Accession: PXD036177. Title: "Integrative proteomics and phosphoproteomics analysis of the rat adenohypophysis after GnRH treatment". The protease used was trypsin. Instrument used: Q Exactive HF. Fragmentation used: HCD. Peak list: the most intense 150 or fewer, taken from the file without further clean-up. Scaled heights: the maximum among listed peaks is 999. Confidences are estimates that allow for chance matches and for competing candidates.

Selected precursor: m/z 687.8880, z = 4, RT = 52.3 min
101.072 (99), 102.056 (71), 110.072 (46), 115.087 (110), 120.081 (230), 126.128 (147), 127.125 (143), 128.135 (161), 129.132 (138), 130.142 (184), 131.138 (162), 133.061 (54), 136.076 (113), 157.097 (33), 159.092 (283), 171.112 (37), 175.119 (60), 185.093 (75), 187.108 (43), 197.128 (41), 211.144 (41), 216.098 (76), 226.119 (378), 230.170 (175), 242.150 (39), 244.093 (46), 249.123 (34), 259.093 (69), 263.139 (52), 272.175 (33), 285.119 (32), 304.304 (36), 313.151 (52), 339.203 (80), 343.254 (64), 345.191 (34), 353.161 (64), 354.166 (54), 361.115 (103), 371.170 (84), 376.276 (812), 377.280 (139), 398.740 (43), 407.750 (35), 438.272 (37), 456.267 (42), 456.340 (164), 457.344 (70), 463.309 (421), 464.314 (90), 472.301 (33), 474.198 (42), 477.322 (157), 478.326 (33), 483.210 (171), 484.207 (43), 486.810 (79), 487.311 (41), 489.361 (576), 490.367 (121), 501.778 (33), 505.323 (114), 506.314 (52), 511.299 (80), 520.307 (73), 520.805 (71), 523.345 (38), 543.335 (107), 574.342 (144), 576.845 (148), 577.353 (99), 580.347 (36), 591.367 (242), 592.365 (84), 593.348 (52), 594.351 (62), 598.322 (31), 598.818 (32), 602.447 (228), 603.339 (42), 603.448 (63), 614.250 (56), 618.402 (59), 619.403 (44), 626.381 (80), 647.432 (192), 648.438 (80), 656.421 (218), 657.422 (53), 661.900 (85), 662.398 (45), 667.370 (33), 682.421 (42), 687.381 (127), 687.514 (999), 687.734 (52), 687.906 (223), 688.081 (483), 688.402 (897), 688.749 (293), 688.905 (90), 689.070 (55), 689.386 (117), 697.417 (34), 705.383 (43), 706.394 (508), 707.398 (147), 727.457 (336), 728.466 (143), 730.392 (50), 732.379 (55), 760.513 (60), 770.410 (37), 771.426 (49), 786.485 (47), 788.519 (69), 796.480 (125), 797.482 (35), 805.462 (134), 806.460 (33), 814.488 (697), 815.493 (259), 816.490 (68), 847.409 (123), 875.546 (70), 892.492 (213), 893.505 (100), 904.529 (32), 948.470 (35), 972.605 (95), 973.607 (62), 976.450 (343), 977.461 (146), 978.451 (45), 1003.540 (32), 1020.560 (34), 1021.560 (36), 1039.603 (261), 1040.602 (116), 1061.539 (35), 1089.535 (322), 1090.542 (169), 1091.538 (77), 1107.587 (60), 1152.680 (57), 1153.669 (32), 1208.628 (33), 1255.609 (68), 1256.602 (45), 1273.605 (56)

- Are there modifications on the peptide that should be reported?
  Yes, this peptide carries a TMT 6/10/11-plex tag on the N-terminus and a TMT 6/10/11-plex tag on K22.

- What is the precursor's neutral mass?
  2747.523 Da, obtained as 4 × (m/z − 1.00728).

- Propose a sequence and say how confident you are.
  (+229.16)-LEALASPQIVAAFTSQSVDQSK(+229.16)
Match confidence: confident

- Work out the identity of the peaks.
  376.276 -> y1, 814.488 -> b6, 706.394 -> y4, 463.309 -> y2, 226.119 -> int PQ, 727.457 -> b5, 1039.603 -> b8, 815.493 -> b6 13C, 591.367 -> y3, 120.081 -> imm. F, 656.421 -> b4, 892.492 -> y6, 130.142 -> reporter, 230.170 -> intact tag, 131.138 -> reporter, 128.135 -> reporter, 707.398 -> y4 13C, 126.128 -> reporter, 574.342 -> y3-NH3, 127.125 -> reporter, 728.466 -> b5 13C, 377.280 -> y1 13C, 129.132 -> reporter, 805.462 -> y5, 796.480 -> b6-H2O, 1040.602 -> b8 13C, 543.335 -> b3, 101.072 -> imm. Q, 464.314 -> y2 13C, 592.365 -> y3 13C, 339.203 -> int PQI, 216.098 -> int SQ, 185.093 -> int SP, 102.056 -> imm. E, 816.490 -> b6 13C2, 343.254 -> b1, 1107.587 -> y8, 1152.680 -> b9, 657.422 -> b4 13C, 313.151 -> int SPQ, 244.093 -> int DQ, 187.108 -> int SV, 242.150 -> int QI, 438.272 -> int PQIV, 171.112 -> int VA, 1021.560 -> y7 13C, 580.347 -> int PQIVAA, 797.482 -> b6-H2O 13C, 249.123 -> int FT, 1020.560 -> y7, 345.191 -> y4-NH3²⁺, 806.460 -> y5 13C, 501.778 -> y7-H2O²⁺, 472.301 -> b2, 1208.628 -> y9, 157.097 -> int SP-CO
Probably co-isolated: (+229.16)-LMEEDELPSWIIK(+229.16), charge 3, m/z 687.72; its peaks: 489.361 -> y2, 602.447 -> y3, 603.339 -> b3, 732.379 -> b4, 847.409 -> b5, 972.605 -> y6, 976.450 -> b6, 1089.535 -> b7